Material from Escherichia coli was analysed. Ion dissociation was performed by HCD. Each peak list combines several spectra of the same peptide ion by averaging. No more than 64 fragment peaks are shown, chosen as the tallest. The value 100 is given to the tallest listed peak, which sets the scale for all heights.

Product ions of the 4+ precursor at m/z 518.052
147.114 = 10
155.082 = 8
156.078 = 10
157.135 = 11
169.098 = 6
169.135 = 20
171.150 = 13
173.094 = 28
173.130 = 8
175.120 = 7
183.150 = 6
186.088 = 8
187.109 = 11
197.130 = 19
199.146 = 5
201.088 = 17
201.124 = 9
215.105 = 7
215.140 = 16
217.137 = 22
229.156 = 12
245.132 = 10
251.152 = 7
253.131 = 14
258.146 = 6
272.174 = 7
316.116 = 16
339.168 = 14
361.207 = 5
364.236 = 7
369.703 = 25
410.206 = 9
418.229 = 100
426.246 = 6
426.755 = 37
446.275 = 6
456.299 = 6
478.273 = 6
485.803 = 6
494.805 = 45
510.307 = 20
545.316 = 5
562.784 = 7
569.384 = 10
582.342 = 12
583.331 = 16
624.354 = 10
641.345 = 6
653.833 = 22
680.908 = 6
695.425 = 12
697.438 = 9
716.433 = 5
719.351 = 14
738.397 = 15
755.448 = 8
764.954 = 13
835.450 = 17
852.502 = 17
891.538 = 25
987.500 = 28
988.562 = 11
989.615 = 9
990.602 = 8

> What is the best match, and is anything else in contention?
ELNAIPAKELVGHQLALPR (very strong, 99%)

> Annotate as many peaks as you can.
891.538 -> y8, 510.307 -> y14³⁺, 215.140 -> a2, 339.168 -> b3-H2O, 764.954 -> y14²⁺, 569.384 -> y5, 697.438 -> y6, 410.206 -> b4-H2O, 990.602 -> y9, 175.120 -> y1, 272.174 -> y2, 456.299 -> y4, 680.908 -> y12²⁺, 446.275 -> y8²⁺, 485.803 -> y18⁴⁺, 716.433 -> y13²⁺